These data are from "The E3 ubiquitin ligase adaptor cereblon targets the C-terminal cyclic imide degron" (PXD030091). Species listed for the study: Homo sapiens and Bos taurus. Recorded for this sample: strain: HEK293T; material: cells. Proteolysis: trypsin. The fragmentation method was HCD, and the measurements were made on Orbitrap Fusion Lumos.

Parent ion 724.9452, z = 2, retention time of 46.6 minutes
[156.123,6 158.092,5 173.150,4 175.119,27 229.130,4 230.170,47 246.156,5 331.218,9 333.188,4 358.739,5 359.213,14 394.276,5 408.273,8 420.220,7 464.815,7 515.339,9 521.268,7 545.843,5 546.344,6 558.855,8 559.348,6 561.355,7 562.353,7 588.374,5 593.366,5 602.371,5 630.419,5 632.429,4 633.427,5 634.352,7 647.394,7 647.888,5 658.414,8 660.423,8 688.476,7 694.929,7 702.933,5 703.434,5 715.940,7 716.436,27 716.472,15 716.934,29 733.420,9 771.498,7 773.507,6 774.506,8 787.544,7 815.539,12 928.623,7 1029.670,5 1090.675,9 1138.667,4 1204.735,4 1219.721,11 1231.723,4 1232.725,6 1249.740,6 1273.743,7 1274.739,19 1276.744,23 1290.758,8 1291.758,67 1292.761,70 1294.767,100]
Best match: [TMT6plex]-EK[TMT6plex]VLTSSAR
Conf.: almost certain
Other possibilities: -
PTMs: a TMT 6/10/11-plex tag on the N-terminus and a TMT 6/10/11-plex tag on K2 | Molecular formula: C57[13C]8H115N15[15N]2O19 | Calculated mass: 1447.8764 Da | Precursor error: -0.4 ppm | Explained intensity: 41% | Bond coverage: 8 of 8 | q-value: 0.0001 | Source protein: Albumin (ALB, A0A140T897) | Protein positions: 210-218 | Measured neutral mass: 1447.876 Da | Residues the ladder does not order: none
Fragment matches:
| m/z | ion |
|---|---|
| 158.092 | y(1)-NH3 |
| 175.119 | y(1) |
| 229.130 | y(2)-NH3 |
| 230.170 | tag ion |
| 246.156 | y(2) |
| 331.218 | a(1) |
| 333.188 | y(3) |
| 359.213 | b(1) |
| 420.220 | y(4) |
| 464.815 | b(4)²⁺ |
| 515.339 | b(5)²⁺ |
| 521.268 | y(5) |
| 545.843 | y(8)²⁺ |
| 546.344 | y(8)²⁺ M+1 |
| 558.855 | b(6)²⁺ |
| 559.348 | b(6)²⁺ M+1 |
| 593.366 | b(7)-H2O²⁺ |
| 602.371 | b(7)²⁺ |
| 634.352 | y(6) |
| 688.476 | a(2) |
| 715.940 | prec-H2O²⁺ |
| 716.436 | prec-NH3²⁺ |
| 716.472 | b(2) |
| 716.934 | prec-NH3²⁺ M+1 |
| 733.420 | y(7) |
| 787.544 | a(3) |
| 815.539 | b(3) |
| 928.623 | b(4) |
| 1029.670 | b(5) |
| 1090.675 | y(8) |